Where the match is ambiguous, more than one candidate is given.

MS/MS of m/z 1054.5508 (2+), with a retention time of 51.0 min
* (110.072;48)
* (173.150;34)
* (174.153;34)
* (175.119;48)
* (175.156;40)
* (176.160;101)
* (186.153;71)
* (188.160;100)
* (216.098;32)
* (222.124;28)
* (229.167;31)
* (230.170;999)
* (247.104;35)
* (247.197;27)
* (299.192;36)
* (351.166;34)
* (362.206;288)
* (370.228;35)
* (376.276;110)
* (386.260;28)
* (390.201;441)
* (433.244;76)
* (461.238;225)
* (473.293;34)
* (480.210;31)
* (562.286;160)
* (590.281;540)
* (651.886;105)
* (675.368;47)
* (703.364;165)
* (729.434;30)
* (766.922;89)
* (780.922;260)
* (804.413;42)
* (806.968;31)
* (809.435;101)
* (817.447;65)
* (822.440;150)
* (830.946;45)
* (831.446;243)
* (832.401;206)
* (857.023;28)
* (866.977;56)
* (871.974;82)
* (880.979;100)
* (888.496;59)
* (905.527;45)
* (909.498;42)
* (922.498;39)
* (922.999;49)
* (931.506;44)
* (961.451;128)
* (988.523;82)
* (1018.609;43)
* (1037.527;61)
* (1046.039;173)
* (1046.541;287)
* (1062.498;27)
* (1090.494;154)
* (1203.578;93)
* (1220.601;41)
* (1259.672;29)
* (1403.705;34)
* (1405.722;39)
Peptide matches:
- (+229.16)-C(+57.02)AELEEELK(+229.16)TVTNN, probability 0.99
PTMs: a TMT 6/10/11-plex tag on the N-terminus, carbamidomethylation on C1 and a TMT 6/10/11-plex tag on K9
Formula: C83[13C]8H152N20[15N]2O32S
Error: -0.1 ppm
Matched intensity: 77%
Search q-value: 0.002
Neutral mass: 2107.087 Da
Residues the ladder does not order: none
Peak identities:
* (110.072;48) [?]
* (173.150;34) [?]
* (174.153;34) [?]
* (175.119;48) [?]
* (175.156;40) [?]
* (176.160;101) [?]
* (186.153;71) [?]
* (188.160;100) [?]
* (216.098;32) [internal TN]
* (222.124;28) [?]
* (229.167;31) [?]
* (230.170;999) [whole tag]
* (247.104;35) [y2]
* (247.197;27) [?]
* (299.192;36) [?]
* (351.166;34) [?]
* (362.206;288) [a1]
* (370.228;35) [?]
* (376.276;110) [?]
* (386.260;28) [?]
* (390.201;441) [b1]
* (433.244;76) [a2]
* (461.238;225) [b2]
* (473.293;34) [?]
* (480.210;31) [?]
* (562.286;160) [a3]
* (590.281;540) [b3]
* (651.886;105) [?]
* (675.368;47) [a4]
* (703.364;165) [b4]
* (729.434;30) [internal EELK(+229.16)]
* (766.922;89) [?]
* (780.922;260) [b9^2]
* (804.413;42) [a5]
* (806.968;31) [?]
* (809.435;101) [?]
* (817.447;65) [?]
* (822.440;150) [b10-H2O^2]
* (830.946;45) [?]
* (831.446;243) [b10^2]
* (832.401;206) [b5]
* (857.023;28) [?]
* (866.977;56) [?]
* (871.974;82) [b11-H2O^2]
* (880.979;100) [b11^2]
* (888.496;59) [y6-NH3]
* (905.527;45) [y6]
* (909.498;42) [?]
* (922.498;39) [b12-H2O^2]
* (922.999;49) [b12-H2O^2+i]
* (931.506;44) [b12^2]
* (961.451;128) [b6]
* (988.523;82) [b13^2]
* (1018.609;43) [y7]
* (1037.527;61) [?]
* (1046.039;173) [prec-NH3^2]
* (1046.541;287) [prec-NH3^2+i]
* (1062.498;27) [a7]
* (1090.494;154) [b7]
* (1203.578;93) [b8]
* (1220.601;41) [?]
* (1259.672;29) [y9-NH3]
* (1403.705;34) [?]
* (1405.722;39) [?]

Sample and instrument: The analysed material came from Mus musculus. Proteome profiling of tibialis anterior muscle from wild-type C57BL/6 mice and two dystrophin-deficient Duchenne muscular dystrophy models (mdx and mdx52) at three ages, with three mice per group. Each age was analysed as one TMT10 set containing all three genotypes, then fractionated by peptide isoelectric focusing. Recorded for this sample: strain: C57BL/6 background; material: tibialis anterior muscle; health: mixed: healthy and Duchenne muscular dystrophy models; multiplexed genotypes: wild type, mdx, mdx52 (3 mice each); fraction: IEF fraction 23. Proteolysis: trypsin. Spectra from Q Exactive, fragmentation method HCD.